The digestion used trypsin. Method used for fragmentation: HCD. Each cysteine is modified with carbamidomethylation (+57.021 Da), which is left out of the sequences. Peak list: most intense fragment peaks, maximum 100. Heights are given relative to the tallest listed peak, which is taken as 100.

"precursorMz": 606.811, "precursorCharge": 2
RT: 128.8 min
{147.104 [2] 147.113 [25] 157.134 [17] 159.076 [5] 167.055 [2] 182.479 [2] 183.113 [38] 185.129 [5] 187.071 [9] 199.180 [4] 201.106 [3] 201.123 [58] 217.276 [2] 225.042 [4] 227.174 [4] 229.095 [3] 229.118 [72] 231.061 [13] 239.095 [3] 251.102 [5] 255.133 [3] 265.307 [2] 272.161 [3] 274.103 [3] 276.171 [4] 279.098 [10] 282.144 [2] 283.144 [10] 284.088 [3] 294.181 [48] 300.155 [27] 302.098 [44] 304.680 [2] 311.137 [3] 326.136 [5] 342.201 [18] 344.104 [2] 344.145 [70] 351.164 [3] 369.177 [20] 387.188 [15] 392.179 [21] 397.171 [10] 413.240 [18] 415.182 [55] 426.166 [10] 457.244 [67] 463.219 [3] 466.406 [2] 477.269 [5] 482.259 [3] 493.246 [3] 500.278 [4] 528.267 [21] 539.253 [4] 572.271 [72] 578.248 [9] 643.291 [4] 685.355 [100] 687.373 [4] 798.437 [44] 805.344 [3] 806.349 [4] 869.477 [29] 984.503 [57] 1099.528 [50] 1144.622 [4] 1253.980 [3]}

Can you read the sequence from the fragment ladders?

The precursor has m/z 606.811 and charge 2+, which gives a neutral mass of 1211.607 Da.

We read the y series from the C-terminus, starting from water plus a proton (19.018):
y1 147.113: +128.095 = K
y2 294.181: +147.068 = F
y3 457.244: +163.063 = Y
y4 572.271: +115.027 = D
y5 685.355: +113.084 = L/I
y6 798.437: +113.082 = L/I
y7 869.477: +71.040 = A
y8 984.503: +115.026 = D
y9 1099.528: +115.025 = D
Intact peptide (MH+) less the final y ion: 113.09 = L/I

The b ions, taken from the N-terminus, build up from a proton (1.007):
b2 229.118: +228.111 = perhaps D + L/I, or E + V, or M + P (order unknown)
b3 344.145: +115.027 = D
b4 415.182: +71.037 = A
b5 528.267: +113.085 = L/I

The assignment is LDDAIIDYFK, and calculation gives its mass as 1211.607 Da. The mass differences alone cannot distinguish L from I.

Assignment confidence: 99%
Marked peaks:
| m/z | ion |
|---|---|
| 147.113 | y1 |
| 157.134 | int(AI-CO) |
| 159.076 | int(DA-CO) |
| 185.129 | int(AI) |
| 187.071 | int(DA) |
| 199.180 | int(II-CO) |
| 201.123 | a2 |
| 227.174 | int(II) |
| 229.118 | b2 |
| 231.061 | int(DD) |
| 251.102 | int(DY-CO) |
| 276.171 | y2-H2O |
| 279.098 | int(DY) |
| 283.144 | int(YF-CO) |
| 294.181 | y2 |
| 300.155 | int(DAI) |
| 302.098 | int(DDA) |
| 311.137 | int(YF) |
| 326.136 | b3-H2O |
| 342.201 | int(IID) |
| 344.145 | b3 |
| 387.188 | a4 |
| 392.179 | int(IDY) |
| 397.171 | b4-H2O |
| 413.240 | int(DAII) |
| 415.182 | b4 |
| 426.166 | int(DYF) |
| 457.244 | y3 |
| 528.267 | b5 |
| 539.253 | int(IDYF) |
| 572.271 | y4 |
| 685.355 | y5 |
| 798.437 | y6 |
| 869.477 | y7 |
| 984.503 | y8 |
| 1099.528 | y9 |